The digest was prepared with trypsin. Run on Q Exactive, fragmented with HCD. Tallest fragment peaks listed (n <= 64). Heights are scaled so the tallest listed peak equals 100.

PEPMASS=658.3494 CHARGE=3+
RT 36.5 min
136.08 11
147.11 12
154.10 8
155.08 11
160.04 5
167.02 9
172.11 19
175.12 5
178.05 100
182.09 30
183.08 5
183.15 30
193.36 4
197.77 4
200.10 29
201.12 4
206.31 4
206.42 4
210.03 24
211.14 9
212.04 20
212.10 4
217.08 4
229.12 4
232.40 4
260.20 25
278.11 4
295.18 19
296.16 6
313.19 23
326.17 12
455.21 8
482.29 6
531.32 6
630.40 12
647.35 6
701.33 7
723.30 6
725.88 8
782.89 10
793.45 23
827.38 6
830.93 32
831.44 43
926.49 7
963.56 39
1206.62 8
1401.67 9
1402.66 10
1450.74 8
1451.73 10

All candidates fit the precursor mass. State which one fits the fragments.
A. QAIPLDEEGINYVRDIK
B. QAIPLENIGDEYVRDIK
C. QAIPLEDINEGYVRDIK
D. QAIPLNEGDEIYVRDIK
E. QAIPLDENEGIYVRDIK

E, peptide QAIPLDENEGIYVRDIK.

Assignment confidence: 0.99
Fragment matches: immonium Y at 136.08, y1 at 147.11, a2 at 172.11, b2-H2O at 182.09, b2-NH3 at 183.08, int IP-CO at 183.15, b2 at 200.10, int IP at 211.14, y2 at 260.20, b3-H2O at 295.18, b3-NH3 at 296.16, b3 at 313.19, int PLD at 326.17, y8 2+ at 482.29, y4 at 531.32, y5 at 630.40, y12 2+ at 725.88, y6 at 793.45, y14 2+ at 830.93, y14 2+ isotope at 831.44, y8 at 963.56, y10 at 1206.62, y12 at 1450.74, y12 isotope at 1451.73